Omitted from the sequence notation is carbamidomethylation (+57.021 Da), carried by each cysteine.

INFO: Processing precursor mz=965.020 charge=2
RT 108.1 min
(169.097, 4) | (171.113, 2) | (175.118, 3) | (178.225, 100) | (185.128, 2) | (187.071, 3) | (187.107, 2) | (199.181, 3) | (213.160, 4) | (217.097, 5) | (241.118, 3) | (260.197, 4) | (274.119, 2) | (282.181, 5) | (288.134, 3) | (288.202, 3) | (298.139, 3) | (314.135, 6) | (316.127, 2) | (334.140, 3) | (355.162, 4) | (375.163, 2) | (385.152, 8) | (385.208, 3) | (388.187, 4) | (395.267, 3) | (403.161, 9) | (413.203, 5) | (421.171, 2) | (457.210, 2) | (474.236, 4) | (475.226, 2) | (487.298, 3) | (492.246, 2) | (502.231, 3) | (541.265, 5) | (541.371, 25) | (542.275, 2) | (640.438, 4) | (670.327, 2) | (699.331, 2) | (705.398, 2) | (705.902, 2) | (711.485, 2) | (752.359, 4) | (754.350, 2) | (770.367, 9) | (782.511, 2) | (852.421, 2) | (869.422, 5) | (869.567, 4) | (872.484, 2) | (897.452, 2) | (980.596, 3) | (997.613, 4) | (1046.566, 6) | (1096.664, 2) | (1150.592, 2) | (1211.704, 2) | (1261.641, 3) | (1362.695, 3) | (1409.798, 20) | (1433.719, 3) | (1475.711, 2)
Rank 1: EGFSVPTDVQSAAVPAIIK
Posterior probability: 99%
Formula: C87H141N21O28; Share of listed intensity explained: 34%; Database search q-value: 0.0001; Residues whose order the peaks leave open: E1-G2, P6-T7, Q10-S11, P15-I17, I18-K19
What each peak is:
- b2, 187.071
- y2, 260.197
- internal PAI, 282.181
- internal PTD, 314.135
- b3-H2O, 316.127
- b3, 334.140
- internal SVPT, 385.208
- internal PAII, 395.267
- b4-H2O, 403.161
- internal VPTD, 413.203
- b4, 421.171
- b5-H2O, 502.231
- internal PTDVQ, 541.265
- y5, 541.371
- y6, 640.438
- y14²⁺, 705.398
- y14²⁺+i, 705.902
- y8, 782.511
- y10, 997.613
- y11, 1096.664
- y12, 1211.704
- y14, 1409.798

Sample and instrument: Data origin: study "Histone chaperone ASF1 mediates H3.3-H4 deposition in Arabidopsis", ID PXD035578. Source organism: Arabidopsis thaliana. The sample: strain: Col-0; method: IP-MS, 140 min gradient, Orbitrap. Protease: trypsin. Fragmentation method: HCD.